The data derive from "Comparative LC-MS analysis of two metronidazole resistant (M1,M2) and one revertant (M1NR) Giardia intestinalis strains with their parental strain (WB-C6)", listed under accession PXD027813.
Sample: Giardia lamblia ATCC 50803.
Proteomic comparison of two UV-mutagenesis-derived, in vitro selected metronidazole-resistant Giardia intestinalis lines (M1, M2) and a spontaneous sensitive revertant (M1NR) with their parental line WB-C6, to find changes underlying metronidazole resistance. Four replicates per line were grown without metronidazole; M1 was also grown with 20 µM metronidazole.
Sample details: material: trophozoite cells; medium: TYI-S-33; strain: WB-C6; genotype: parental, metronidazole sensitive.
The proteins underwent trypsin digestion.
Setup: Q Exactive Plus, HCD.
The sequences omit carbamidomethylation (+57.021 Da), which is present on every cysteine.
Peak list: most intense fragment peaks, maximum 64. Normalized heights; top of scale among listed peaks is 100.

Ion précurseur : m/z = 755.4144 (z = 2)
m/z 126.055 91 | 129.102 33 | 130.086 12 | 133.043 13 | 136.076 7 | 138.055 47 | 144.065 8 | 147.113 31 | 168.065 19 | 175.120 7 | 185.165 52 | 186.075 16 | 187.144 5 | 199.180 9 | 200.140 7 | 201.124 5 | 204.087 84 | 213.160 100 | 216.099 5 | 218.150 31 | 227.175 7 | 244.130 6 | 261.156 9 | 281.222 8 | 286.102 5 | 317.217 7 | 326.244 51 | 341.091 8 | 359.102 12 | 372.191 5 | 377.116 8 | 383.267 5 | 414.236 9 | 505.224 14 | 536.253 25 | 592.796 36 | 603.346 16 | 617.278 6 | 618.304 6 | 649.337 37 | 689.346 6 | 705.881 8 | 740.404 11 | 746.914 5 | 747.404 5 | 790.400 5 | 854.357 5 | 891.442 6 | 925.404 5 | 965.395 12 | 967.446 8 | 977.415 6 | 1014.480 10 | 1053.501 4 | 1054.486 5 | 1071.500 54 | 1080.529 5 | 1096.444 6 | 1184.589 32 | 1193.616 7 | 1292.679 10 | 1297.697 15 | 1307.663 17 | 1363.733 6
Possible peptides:
1. VIILGCNHGGTAVAK [0.99]
Mods: only the fixed ones | Chemical formula: C65H112N20O19S | Precursor error: +0.6 ppm | Share of listed intensity explained: 55% | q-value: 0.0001 | Protein's organism: Giardia intestinalis | Order not shown by the fragments: C6-N7, G9-A12
Peak identities: 147.11 [y1]; 218.15 [y2]; 317.22 [y3]; 603.35 [y7]; 740.40 [y8]; 1014.48 [y10]; 1071.50 [y11]; 536.25 [y11^2+]; 1184.59 [y12]; 592.80 [y12^2+]; 649.34 [y13^2+]; 705.88 [y14^2+]; 213.16 [b2]; 326.24 [b3]; 1193.62 [b12]; 1292.68 [b13]; 129.10 [y1-H2O]; 130.09 [y1-NH3]; 200.14 [y2-H2O]; 201.12 [y2-NH3]; 185.17 [a2]; 199.18 [internal II-CO]; 216.10 [internal GGT]; 227.18 [internal II]; 133.04 [C(cam) immonium]